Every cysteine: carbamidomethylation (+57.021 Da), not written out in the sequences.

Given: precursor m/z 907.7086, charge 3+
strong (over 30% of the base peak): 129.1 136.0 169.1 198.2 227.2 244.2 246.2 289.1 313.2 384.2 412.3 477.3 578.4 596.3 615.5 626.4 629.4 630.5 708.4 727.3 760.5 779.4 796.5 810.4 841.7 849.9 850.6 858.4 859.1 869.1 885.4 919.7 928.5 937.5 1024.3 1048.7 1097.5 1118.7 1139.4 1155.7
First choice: unknown
Precursor neutral mass: 2720.104 Da

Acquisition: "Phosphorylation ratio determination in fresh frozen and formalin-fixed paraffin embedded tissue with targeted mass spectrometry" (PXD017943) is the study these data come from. Species: Homo sapiens. Conditions of this sample: material: formalin-fixed paraffin-embedded brain tissue; clinical group: glioblastoma multiforme. Analysis was carried out on Orbitrap Fusion Lumos. Expect fragment mass errors of up to 0.5 m/z.